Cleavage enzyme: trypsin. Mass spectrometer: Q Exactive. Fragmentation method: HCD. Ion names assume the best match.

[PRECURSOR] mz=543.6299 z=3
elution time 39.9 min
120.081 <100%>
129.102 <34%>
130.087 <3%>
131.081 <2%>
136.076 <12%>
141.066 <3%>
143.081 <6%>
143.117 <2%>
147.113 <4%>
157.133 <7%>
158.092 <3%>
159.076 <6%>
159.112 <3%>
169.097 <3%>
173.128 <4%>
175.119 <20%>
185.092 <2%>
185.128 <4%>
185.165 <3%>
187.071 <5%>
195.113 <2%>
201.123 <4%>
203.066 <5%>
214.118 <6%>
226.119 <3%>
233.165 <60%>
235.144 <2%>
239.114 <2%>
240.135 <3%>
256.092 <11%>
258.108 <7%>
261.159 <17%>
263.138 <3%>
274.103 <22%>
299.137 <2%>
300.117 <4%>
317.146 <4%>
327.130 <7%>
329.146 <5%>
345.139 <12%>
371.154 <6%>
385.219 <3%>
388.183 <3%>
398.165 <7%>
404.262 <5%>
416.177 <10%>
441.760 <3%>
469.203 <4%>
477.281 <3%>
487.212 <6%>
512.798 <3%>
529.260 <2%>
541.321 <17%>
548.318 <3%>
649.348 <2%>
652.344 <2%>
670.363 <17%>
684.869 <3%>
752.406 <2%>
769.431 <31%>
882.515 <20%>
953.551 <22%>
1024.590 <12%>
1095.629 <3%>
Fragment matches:
  120.081 imm(F)
  233.165 a2
  769.431 y6
  953.551 y8
  274.103 int. ASD
  882.515 y7
  175.119 y1
  670.363 y5
  261.159 b2
  541.321 y4
  1024.590 y9
  345.139 int. ASDA
  256.092 int. ASD-18
  258.108 int. DAA
  157.133 int. LA-28
  159.076 int. AS
  214.118 int. AAA
  143.081 int. AA
  329.146 int. DAAA
  187.071 int. DA
  404.262 y3
  203.066 int. SD
  185.128 int. LA
  477.281 y8^2
  141.066 int. AS-18
  512.798 y9^2
  548.318 y10^2
  684.869 y13^2
  1095.629 y10
  385.219 y6^2
  158.092 y1-17
  441.760 y7^2
  131.081 int. AS-28
  752.406 y6-17
  649.348 y12^2
  239.114 int. HT
Candidate peptides:
- FLASDAAAIVEHTKR	99%
Mods: none
Chemical formula: C72H117N21O22
Precursor error: -0.2 ppm
Explained intensity: 76%
Bond coverage: 11 of 14
Observed mass: 1627.868 Da
Termini: one end was not made by the enzyme
Order not fixed by the main ion series: F1-L2, S4-D5, T13-K14